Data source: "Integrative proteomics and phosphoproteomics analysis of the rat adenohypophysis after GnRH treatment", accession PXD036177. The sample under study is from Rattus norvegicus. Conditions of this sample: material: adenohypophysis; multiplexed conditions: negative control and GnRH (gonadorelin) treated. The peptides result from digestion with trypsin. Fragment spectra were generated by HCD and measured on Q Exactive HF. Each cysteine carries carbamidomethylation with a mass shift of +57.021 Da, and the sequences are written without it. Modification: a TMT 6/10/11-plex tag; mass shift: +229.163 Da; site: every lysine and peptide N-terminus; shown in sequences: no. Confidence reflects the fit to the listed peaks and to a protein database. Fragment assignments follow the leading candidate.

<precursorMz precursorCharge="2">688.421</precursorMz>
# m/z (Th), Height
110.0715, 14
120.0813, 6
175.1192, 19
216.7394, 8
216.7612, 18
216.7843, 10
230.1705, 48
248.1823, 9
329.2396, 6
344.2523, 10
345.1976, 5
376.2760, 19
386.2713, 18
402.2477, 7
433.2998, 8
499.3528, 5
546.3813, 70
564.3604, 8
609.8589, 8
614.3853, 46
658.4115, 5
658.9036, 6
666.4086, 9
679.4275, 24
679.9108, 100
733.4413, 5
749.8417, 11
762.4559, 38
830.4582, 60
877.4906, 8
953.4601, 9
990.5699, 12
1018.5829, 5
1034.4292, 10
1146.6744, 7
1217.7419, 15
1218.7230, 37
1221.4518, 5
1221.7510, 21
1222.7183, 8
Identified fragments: 376.28 -> y1 +K; 433.30 -> y2 +G; 546.38 -> y3 +L; 762.46 -> y5 +TD; 877.49 -> y6 +D; 990.57 -> y7 +I; 386.27 -> b1 +R; 499.35 -> b2 +I; 614.39 -> b3 +D; 830.46 -> b5 +TD; 679.91 -> parent-NH3(2+); 230.17 -> tag ion
Proposed sequence: RIDTDLGK
Est. probability: 0.99
Modified residues: only the fixed ones
Intensity explained: 59%
Cleavages seen: 6 of 7
Neutral mass: 1374.827 Da
Order not shown by the fragments: T4-D5